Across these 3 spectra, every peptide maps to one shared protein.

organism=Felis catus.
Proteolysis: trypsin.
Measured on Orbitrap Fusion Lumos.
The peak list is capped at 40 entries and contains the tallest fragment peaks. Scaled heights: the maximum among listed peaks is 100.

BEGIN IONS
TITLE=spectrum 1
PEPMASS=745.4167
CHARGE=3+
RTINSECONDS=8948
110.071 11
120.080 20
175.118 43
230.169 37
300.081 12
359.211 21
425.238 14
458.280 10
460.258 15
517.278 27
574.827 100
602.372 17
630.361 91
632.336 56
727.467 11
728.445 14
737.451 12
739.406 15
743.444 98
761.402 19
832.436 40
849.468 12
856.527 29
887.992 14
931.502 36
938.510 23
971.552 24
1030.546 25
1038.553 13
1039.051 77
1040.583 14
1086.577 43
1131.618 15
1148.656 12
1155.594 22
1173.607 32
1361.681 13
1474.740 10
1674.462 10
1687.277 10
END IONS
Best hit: (+229.16)-ETGLLLDDSLVSLFGNRR
Match probability: 0.99
Could also be: none
Assigned peaks: immonium F (120.080), y1 (175.118), tag ion (230.169), b1 (359.211), y7^2+ (425.238), b2 (460.258), b3 (517.278), y10^2+ (574.827), b4 (630.361), y11^2+ (632.336), p-18^3+ (739.406), b5 (743.444), y7-17 (832.436), y7 (849.468), b6 (856.527), y16^2+ (887.992), y8-17 (931.502), y17^2+ (938.510), b7 (971.552), b17^2+ (1030.546), b8 (1086.577), y10-17 (1131.618), y10 (1148.656), b9-18 (1155.594), b9 (1173.607), y12-17 (1361.681), y13-17 (1474.740)

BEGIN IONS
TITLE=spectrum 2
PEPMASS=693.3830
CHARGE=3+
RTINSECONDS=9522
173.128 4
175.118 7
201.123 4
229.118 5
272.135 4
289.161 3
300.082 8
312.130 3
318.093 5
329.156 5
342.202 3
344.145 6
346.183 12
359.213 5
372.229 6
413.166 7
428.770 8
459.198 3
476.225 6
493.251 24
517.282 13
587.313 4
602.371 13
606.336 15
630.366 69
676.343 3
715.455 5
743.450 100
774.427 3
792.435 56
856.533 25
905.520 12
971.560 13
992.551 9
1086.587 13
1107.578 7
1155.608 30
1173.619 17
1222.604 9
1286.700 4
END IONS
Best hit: (+229.16)-ETGLLLDDSLVSLFGNR
Match probability: 0.99
Could also be: none
Assigned peaks: internal SL-28 (173.128), y1 (175.118), internal SL (201.123), internal LD (229.118), y2-17 (272.135), y2 (289.161), internal DDS-18 (300.082), internal DDS (318.093), y3-17 (329.156), internal LLD (342.202), internal LDD (344.145), y3 (346.183), b1 (359.213), y4-17 (476.225), y4 (493.251), b3 (517.282), a4 (602.371), y5 (606.336), b4 (630.366), y6-17 (676.343), a5 (715.455), b5 (743.450), y7-18 (774.427), y7 (792.435), b6 (856.533), y8 (905.520), b7 (971.560), y9 (992.551), b8 (1086.587), y10 (1107.578), b9-18 (1155.608), b9 (1173.619), y11 (1222.604), b10 (1286.700)

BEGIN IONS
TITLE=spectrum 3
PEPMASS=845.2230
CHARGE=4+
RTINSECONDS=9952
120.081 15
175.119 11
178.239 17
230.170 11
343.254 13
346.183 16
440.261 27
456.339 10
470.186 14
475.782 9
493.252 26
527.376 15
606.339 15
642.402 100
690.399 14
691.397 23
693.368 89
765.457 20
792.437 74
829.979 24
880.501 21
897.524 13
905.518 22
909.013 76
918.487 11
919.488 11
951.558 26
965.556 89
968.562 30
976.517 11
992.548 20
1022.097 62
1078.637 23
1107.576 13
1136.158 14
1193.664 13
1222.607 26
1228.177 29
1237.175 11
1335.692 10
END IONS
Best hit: (+229.16)-LLADPTGAFGK(+229.16)ETGLLLDDSLVSLFGNR
Match probability: 0.99
Could also be: none
Assigned peaks: immonium F (120.081), y1 (175.119), tag ion (230.170), b1 (343.254), y3 (346.183), b2 (456.339), y4 (493.252), b3 (527.376), y5 (606.339), b4 (642.402), internal FGK(+229.16)E (691.397), y6 (693.368), b11^2+ (765.457), y7 (792.437), b12^2+ (829.979), b13^2+ (880.501), b7 (897.524), y8 (905.518), b14^2+ (909.013), b15^2+ (965.556), b8 (968.562), y9 (992.548), b16^2+ (1022.097), b17^2+ (1078.637), y10 (1107.576), b18^2+ (1136.158), b19^2+ (1193.664), y11 (1222.607), b20-18^2+ (1228.177), b20^2+ (1237.175), y12 (1335.692)

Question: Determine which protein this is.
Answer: Peroxiredoxin-5 (A0ABI7YRC6).

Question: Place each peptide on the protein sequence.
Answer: LLADPTGAFGKETGLLLDDSLVSLFGNR (95-122), ETGLLLDDSLVSLFGNR (106-122), ETGLLLDDSLVSLFGNRR (106-123).

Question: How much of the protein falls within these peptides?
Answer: Covered: 29 of 160 residues = 18%.